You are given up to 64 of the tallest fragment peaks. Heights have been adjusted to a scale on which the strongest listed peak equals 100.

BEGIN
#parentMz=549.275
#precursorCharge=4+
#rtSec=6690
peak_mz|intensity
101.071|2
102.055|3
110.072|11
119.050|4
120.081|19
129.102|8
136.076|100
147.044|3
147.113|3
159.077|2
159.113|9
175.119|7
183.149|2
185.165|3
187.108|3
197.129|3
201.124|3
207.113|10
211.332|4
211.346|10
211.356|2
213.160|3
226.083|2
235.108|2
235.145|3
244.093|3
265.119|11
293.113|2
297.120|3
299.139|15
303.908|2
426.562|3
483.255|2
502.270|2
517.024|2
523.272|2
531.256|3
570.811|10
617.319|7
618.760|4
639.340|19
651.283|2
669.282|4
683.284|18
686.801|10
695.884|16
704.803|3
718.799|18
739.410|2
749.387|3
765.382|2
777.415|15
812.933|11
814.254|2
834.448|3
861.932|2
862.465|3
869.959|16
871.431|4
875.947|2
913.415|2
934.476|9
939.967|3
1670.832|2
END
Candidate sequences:
1. YYQ[Deamidated]NAYLHLRPFYSTTR: 0.90
2. YYQN[Deamidated]AYLHLRPFYSTTR: 0.05
These differ only in where the modification sits.
PTMs: deamidation on Q3; Chemical formula: C103H144N26O28; Intensity explained: 61%; Bond coverage: 9 of 16; Organism: Homo sapiens
Labelled peaks under the best match: 110.07 [imm H], 120.08 [imm F], 136.08 [imm Y], 175.12 [y1], 207.11 [internal-AY-CO], 235.11 [internal-AY], 244.09 [internal-Q[Deamidated]N], 265.12 [internal-YQ[Deamidated]-CO], 293.11 [internal-YQ[Deamidated]], 299.14 [a2], 426.56 [y10³⁺], 570.81 [y9²⁺], 639.34 [y10²⁺], 695.88 [y11²⁺], 777.42 [y12²⁺], 812.93 [y13²⁺], 869.96 [y14²⁺], 871.43 [y7], 934.48 [y15²⁺]

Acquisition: The material is from Homo sapiens. The sample: material: stimulated saliva; extract: LysC and trypsin digest; method: nano-LC C18 reversed phase, Q Exactive HF, top12 DDA HCD. Proteolysis: trypsin. Method used for fragmentation: HCD.